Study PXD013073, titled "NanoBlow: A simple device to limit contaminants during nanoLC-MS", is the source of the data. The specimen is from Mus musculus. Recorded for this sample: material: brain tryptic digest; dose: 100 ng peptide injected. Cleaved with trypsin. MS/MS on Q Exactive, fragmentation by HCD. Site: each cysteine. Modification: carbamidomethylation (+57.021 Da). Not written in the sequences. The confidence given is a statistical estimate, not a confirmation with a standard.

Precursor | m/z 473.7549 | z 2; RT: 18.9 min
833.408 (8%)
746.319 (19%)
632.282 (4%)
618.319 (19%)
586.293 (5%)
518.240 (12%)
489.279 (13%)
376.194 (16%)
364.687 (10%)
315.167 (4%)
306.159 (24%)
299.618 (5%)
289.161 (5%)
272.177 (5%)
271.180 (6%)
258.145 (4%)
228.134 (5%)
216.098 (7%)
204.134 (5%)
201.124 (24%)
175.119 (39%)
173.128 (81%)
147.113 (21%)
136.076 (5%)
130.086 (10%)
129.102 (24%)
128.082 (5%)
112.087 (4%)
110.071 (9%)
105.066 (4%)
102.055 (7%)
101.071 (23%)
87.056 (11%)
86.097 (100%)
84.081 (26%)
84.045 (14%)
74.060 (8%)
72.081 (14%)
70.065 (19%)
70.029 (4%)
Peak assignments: 175.119 -> y1 +R, 289.161 -> y3 +GG, 376.194 -> y4 +S, 489.279 -> y5 +L, 618.319 -> y6 +E, 833.408 -> y8 +SQ, 201.124 -> b2 +LS, 364.687 -> y7-H2O 2+, 173.128 -> a2, 216.098 -> int. SQ, 258.145 -> int. LSG, 84.045 -> Imm-E-H2O, 86.097 -> Imm-L/I, 101.071 -> Imm-Q, 102.055 -> Imm-E, 112.087 -> Imm-R-NH3
Likeliest peptide: LSQELSGGR
P(correct): 0.99
Elemental formula: C38H67N13O15
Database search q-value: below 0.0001
Species: Mus musculus
Precursor neutral mass: 945.495 Da
Residues whose order the peaks leave open: none
Apparently also in the isolation window: SINNPDMR (2+, m/z 473.72): 306.159 -> y2, 315.167 -> b3, 518.240 -> y4, 632.282 -> y5, 746.319 -> y6